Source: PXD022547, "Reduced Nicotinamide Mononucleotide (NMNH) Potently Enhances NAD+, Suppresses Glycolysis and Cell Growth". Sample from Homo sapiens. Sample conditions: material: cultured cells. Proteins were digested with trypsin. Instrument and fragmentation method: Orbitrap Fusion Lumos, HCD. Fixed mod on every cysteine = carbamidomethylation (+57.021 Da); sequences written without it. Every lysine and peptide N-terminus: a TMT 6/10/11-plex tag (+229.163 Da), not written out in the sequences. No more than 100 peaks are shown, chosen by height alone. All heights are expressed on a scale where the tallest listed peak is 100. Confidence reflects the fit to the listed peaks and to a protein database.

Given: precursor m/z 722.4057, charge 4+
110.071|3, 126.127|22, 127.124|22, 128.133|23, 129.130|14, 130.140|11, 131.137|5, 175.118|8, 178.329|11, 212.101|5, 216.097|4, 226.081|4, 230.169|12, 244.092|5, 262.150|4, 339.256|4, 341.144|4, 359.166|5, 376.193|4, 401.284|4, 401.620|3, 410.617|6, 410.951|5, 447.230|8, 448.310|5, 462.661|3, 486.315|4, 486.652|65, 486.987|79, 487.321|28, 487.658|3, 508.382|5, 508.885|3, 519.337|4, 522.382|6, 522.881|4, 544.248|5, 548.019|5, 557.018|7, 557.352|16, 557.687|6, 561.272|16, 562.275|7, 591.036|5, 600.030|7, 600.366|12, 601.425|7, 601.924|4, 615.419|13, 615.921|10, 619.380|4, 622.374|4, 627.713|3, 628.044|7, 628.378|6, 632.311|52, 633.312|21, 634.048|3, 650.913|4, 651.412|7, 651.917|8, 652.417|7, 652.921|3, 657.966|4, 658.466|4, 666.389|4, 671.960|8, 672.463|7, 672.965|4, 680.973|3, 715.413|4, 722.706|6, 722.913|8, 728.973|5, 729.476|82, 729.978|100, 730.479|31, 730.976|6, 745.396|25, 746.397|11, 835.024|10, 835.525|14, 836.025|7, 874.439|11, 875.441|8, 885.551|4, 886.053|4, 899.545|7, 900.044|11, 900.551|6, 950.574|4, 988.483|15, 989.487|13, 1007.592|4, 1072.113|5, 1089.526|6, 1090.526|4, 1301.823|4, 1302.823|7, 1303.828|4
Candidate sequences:
1. KKVWLDPNETNEIANANSR 99%
Modified residues: only the fixed ones
Chemical formula: C118[13C]12H211N32[15N]3O38
Monoisotopic mass: 2885.5968 Da
Precursor error: -1.1 ppm
Intensity explained: 80%
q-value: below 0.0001
Residues the ladder does not order: K1-V3, P7-N8
Explained peaks: 729.978 is b6^2 isotope; 729.476 is b6^2; 486.987 is b6^3 isotope; 486.652 is b6^3; 632.311 is y6; 730.479 is b6^2 2nd isotope; 487.321 is b6^3 2nd isotope; 745.396 is y7; 128.133 is tag reporter; 126.127 is tag reporter; 127.124 is tag reporter; 633.312 is y6 isotope; 561.272 is y5; 988.483 is y9; 129.130 is tag reporter; 835.525 is b8^2 isotope; 989.487 is y9 isotope; 615.419 is b4^2; 600.366 is b9^3 isotope; 230.169 is whole tag; 900.044 is b9^2 isotope; 746.397 is y7 isotope; 130.140 is tag reporter; 874.439 is y8; 615.921 is b4^2 isotope; 835.024 is b8^2; 875.441 is y8 isotope; 175.118 is y1; 671.960 is b5^2; 447.230 is y4; 672.463 is b5^2 isotope; 600.030 is b9^3; 899.545 is b9^2; 836.025 is b8^2 2nd isotope; 557.018 is b8^3; 562.275 is y5 isotope; 410.617 is b4^3; 1089.526 is y10; 900.551 is b9^2 2nd isotope; 730.976 is b6^2 3rd isotope; 522.382 is b3^2; 448.310 is b5^3; 131.137 is tag reporter; 544.248 is y5-NH3; 212.101 is PN internal; 410.951 is b4^3 isotope; 359.166 is y3-NH3; 244.092 is NE internal; 226.081 is NE-H2O internal; 341.144 is PNE internal; 262.150 is y2; 376.193 is y3; 522.881 is b3^2 isotope; 216.097 is TN internal; 1090.526 is y10 isotope; 672.965 is b5^2 2nd isotope; 487.658 is b6^3 3rd isotope